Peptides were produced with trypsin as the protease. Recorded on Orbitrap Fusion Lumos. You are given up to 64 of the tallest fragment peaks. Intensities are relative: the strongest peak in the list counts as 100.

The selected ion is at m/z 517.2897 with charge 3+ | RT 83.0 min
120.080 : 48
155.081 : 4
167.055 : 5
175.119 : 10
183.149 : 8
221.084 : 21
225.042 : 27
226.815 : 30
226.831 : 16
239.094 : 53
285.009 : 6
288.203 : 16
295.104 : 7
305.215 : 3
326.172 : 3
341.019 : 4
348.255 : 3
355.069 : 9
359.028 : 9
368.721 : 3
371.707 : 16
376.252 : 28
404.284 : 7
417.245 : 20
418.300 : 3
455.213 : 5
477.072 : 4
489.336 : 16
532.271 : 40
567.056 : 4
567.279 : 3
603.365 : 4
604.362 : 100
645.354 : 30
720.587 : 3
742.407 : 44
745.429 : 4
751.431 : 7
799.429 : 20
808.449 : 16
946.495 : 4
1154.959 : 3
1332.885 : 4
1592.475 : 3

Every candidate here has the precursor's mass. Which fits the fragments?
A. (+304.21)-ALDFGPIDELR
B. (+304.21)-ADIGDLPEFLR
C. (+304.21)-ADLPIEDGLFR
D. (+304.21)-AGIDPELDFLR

The answer is (+304.21)-ALDFGPIDELR, option A. The number of matched b and y ions is 14 for A, 5 for B, 4 for C and 3 for D.

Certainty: 99%
Peaks accounted for: b(3) = 604.362, Imm-F = 120.080, y(6) = 742.407, y(4) = 532.271, y(5) = 645.354, b(1) = 376.252, y(7) = 799.429, y(3) = 417.245, b(2) = 489.336, y(6)^2 = 371.707, b(5) = 808.449, y(2) = 288.203, y(1) = 175.119, b(4) = 751.431, internal PIDE = 455.213, y(8) = 946.495, internal GP = 155.081, tag ion = 305.215, internal PID = 326.172, a(1) = 348.255